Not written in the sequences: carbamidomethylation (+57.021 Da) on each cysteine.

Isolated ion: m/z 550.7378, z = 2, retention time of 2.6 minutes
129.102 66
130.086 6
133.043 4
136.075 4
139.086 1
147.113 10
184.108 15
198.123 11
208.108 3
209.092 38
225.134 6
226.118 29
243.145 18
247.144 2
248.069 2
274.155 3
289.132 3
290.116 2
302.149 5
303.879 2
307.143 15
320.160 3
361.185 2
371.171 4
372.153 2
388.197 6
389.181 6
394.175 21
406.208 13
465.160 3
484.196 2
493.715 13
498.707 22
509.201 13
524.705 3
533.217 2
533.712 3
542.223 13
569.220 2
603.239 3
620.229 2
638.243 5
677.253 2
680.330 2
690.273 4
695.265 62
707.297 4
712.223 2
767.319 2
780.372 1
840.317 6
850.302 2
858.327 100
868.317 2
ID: NKYGEDSCK (very strong)
Chemical formula: C44H69N13O18S; Calculated monoisotopic mass: 1099.4604 Da; Cleavages seen: 8 of 8; From protein: Titin (TTN, Q8WZ42); Location: 32696-32704; Neutral mass: 1099.461 Da; Residues the ladder does not order: none
Peak annotations:
129.102 66 y_1-H2O
130.086 6 y_1-NH3
133.043 4 imm C(cam)
136.075 4 imm Y
139.086 1 n/a
147.113 10 y_1
184.108 15 n/a
198.123 11 n/a
208.108 3 n/a
209.092 38 n/a
225.134 6 b_2-H2O
226.118 29 b_2-NH3
243.145 18 b_2
247.144 2 n/a
248.069 2 internal SC
274.155 3 n/a
289.132 3 y_2-H2O
290.116 2 y_2-NH3
302.149 5 n/a
303.879 2 n/a
307.143 15 y_2
320.160 3 n/a
361.185 2 n/a
371.171 4 n/a
372.153 2 n/a
388.197 6 b_3-H2O
389.181 6 b_3-NH3
394.175 21 y_3
406.208 13 b_3
465.160 3 internal YGED
484.196 2 n/a
493.715 13 y_8++
498.707 22 n/a
509.201 13 y_4
524.705 3 n/a
533.217 2 n/a
533.712 3 n/a
542.223 13 parent-NH3++
569.220 2 n/a
603.239 3 n/a
620.229 2 y_5-H2O
638.243 5 y_5
677.253 2 y_6-H2O
680.330 2 n/a
690.273 4 b_6-NH3
695.265 62 y_6
707.297 4 b_6
712.223 2 n/a
767.319 2 n/a
780.372 1 n/a
840.317 6 y_7-H2O
850.302 2 n/a
858.327 100 y_7
868.317 2 n/a

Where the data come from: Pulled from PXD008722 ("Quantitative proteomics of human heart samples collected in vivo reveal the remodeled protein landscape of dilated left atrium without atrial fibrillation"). The origin of the sample is Homo sapiens. Digestion of the proteins employed trypsin. Fragment spectra were generated by HCD and measured on Q Exactive.